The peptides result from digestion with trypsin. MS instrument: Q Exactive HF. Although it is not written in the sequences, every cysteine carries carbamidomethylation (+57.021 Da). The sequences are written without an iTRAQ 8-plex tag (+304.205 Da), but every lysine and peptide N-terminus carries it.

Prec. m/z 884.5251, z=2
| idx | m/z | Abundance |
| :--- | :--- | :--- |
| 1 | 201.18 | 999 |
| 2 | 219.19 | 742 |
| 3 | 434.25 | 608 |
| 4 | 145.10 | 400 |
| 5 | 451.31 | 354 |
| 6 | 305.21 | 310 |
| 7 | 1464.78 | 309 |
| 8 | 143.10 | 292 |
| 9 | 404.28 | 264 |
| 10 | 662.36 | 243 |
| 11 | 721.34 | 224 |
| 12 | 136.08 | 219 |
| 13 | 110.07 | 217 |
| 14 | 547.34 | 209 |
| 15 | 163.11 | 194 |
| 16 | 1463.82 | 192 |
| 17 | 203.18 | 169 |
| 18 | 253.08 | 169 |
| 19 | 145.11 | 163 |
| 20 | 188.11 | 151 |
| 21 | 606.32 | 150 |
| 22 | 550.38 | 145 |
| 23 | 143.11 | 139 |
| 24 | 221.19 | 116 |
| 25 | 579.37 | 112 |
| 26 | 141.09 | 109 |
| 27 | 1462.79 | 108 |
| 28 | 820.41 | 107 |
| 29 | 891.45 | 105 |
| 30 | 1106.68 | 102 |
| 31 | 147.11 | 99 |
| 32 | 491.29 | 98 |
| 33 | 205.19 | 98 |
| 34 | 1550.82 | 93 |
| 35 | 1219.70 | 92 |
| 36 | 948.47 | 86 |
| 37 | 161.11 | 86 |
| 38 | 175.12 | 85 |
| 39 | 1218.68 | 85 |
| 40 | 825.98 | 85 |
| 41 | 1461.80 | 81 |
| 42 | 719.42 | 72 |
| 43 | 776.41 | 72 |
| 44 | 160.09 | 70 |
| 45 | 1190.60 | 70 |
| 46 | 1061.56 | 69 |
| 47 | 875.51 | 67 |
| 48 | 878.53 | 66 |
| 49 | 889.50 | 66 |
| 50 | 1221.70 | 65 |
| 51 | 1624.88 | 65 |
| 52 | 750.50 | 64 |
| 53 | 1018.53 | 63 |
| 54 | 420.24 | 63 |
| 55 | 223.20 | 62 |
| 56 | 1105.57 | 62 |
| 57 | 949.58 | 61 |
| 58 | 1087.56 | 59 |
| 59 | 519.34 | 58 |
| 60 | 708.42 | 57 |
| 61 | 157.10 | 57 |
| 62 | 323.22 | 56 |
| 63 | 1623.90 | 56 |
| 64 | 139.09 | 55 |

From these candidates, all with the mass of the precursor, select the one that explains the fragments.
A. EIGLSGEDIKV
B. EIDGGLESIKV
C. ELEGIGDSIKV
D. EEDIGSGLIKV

B fits best. Matched b and y ion counts: 6 for A, 12 for B, 8 for C and 4 for D.

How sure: very strong
Peak assignments: b1 at 434.25 | a2 at 519.34 | b2 at 547.34 | y2 at 550.38 | b3 at 662.36 | y4 at 750.50 | b5 at 776.41 | b10^2 at 825.98 | precursor-H2O^2 at 875.51 | b6 at 889.50 | b7 at 1018.53 | b8-H2O at 1087.56 | b8 at 1105.57 | y8 at 1106.68 | y9 at 1221.70